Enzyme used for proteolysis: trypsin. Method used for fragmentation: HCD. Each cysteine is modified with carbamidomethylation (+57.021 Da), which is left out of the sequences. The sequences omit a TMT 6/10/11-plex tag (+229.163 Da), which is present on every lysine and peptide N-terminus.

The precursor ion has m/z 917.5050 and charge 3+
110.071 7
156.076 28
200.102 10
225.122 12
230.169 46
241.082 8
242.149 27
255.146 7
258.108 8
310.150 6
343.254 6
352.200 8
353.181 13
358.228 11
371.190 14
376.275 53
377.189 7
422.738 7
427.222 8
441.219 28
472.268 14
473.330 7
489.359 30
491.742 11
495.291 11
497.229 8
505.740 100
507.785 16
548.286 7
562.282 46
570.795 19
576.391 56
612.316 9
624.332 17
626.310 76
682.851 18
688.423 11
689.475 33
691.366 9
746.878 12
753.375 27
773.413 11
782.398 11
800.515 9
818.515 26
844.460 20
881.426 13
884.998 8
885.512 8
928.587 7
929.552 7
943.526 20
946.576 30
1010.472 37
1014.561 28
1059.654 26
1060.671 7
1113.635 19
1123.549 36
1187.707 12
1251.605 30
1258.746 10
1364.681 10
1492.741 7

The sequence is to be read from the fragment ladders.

Charge 3+ and m/z 917.5050 put the neutral mass of the precursor at 2749.493 Da.

From the C-terminus, the y series, with water plus one proton (19.018) as its origin:
y1 376.275: +357.257 = K(+229.16)
y2 489.359: +113.084 = L/I
y3 576.391: +87.032 = S
y4 689.475: +113.084 = L/I
y5 818.515: +129.040 = E
y6 946.576: +128.061 = Q
y7 1059.654: +113.078 = L/I
y8 1187.707: +128.053 = Q
y9 1258.746: +71.039 = A
Step from the final y ion to the whole peptide (MH+): 1491.75 = an unassigned stretch

b fragments, read from the N-terminus, starting with one proton (1.007):
b1 358.228: +357.221 = Q with the terminal +229.16
b2 495.291: +137.063 = H
b3 624.332: +129.041 = E
b4 753.375: +129.043 = E
b5 881.426: +128.051 = Q
b6 1010.472: +129.046 = E
b7 1123.549: +113.077 = L/I
b8 1251.605: +128.056 = Q
b9 1364.681: +113.076 = L/I
b10 1492.741: +128.060 = Q

The peptide that matches is QHEEQELQLQAQLQELSLK, with a calculated mass of 2749.502 Da. Telling L from I takes more than these masses.

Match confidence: 0.99
Peak assignments: 376.275 -> y1, 489.359 -> y2, 576.391 -> y3, 689.475 -> y4, 818.515 -> y5, 946.576 -> y6, 1059.654 -> y7, 1187.707 -> y8, 1258.746 -> y9, 358.228 -> b1, 495.291 -> b2, 624.332 -> b3, 753.375 -> b4, 377.189 -> b4^2, 881.426 -> b5, 441.219 -> b5^2, 1010.472 -> b6, 505.740 -> b6^2, 1123.549 -> b7, 562.282 -> b7^2, 1251.605 -> b8, 626.310 -> b8^2, 1364.681 -> b9, 682.851 -> b9^2, 1492.741 -> b10, 746.878 -> b10^2, 782.398 -> b11^2, 800.515 -> y5-18, 929.552 -> y6-17, 497.229 -> b6-17^2, 200.102 -> int(QA), 242.149 -> int(LQ), 258.108 -> int(EQ), 353.181 -> int(QEL-18), 371.190 -> int(QEL), 110.071 -> immonium H, 230.169 -> cleaved tag